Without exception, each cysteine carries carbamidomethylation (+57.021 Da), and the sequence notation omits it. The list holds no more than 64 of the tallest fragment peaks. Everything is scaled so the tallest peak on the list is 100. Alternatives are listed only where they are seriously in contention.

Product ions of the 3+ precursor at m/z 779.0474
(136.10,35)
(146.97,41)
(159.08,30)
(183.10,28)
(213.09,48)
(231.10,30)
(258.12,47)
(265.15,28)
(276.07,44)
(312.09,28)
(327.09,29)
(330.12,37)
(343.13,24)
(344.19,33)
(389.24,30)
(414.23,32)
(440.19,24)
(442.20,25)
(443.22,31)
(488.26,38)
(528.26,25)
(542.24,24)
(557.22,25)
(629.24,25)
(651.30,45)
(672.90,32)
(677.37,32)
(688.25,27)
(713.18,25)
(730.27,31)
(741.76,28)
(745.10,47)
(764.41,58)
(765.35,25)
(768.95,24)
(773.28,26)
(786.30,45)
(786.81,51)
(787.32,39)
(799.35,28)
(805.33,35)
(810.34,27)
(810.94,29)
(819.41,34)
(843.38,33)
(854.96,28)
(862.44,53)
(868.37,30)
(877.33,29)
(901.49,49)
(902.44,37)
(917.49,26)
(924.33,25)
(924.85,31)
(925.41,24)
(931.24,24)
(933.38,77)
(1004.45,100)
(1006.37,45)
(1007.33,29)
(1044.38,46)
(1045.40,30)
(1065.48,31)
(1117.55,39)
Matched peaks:
mz,ion
764.41,y6
786.81,b13++
901.49,y7
1044.38,b9
651.30,y5
276.07,y2
146.97,y1
488.26,y4
136.10,immonium Y
843.38,b14++
924.85,b15++
389.24,y3
1045.40,b9 13C
868.37,y14++
183.10,a2
773.28,precursor-H2O+++
765.35,y6 13C
440.19,b4
Proposed peptide: LPDNCSLEDVQYHLYVIEK (confidence 0.99)
PTMs: only the fixed ones
Chemical formula: C104H159N25O34S
Theoretical neutral mass: 2334.1202 Da
Intensity explained: 30%
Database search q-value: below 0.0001
Protein: Threonyl-tRNA synthetase (Tery_1456, Q115S8)
Observed mass: 2334.120 Da
Residues the ladder does not order: L1-N4, S6-D9, V10-Y12

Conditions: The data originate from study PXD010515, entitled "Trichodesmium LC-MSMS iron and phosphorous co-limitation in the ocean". Sample source (organism): Trichodesmium erythraeum IMS101. Cleaved with trypsin. Source instrument: Orbitrap Fusion. Expect fragment mass errors of up to 0.5 m/z.